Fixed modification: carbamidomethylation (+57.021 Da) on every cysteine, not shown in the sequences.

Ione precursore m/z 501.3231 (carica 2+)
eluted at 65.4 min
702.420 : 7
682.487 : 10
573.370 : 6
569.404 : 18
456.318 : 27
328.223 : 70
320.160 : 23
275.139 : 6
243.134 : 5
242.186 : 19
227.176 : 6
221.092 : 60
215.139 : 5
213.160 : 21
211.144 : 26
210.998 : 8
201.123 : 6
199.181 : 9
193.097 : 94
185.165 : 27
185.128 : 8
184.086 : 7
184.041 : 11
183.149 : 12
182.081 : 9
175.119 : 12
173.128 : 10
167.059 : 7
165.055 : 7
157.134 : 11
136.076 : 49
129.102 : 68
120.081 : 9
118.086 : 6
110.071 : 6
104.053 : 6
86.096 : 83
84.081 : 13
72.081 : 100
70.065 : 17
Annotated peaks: [(118.09, "y1+"), (328.22, "y3+"), (456.32, "y4+"), (569.40, "y5+"), (682.49, "y6+"), (221.09, "b2+"), (320.16, "b3+"), (213.16, "y2-H2O+"), (193.10, "a2+"), (183.15, "int PL-CO"), (199.18, "int II-CO"), (211.14, "int PL"), (227.18, "int II"), (242.19, "int IK"), (70.07, "Imm-P"), (72.08, "Imm-V"), (84.08, "Imm-K-NH3"), (86.10, "Imm-L/I"), (136.08, "Imm-Y")]
Top candidate: GYVIIKPLV, near certain
Modified residues: none
Formula: C50H84N10O11
Calculated mass: 1000.6321 Da
Mass error: -0.5 ppm
Intensity explained: 73%
Cleavages seen: 6 of 8
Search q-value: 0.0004
From protein: Serum amyloid P-component (APCS, P02743)
Termini: one end was not made by the enzyme
Residues whose order the peaks leave open: G1-Y2, P7-L8

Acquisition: The sample was sourced from Homo sapiens. Sample conditions: material: aortic valve leaflet; extract: 4 M guanidine hydrochloride extract (core matrisome), deglycosylated. Digestion of the proteins employed trypsin. Acquired on Q Exactive HF with HCD.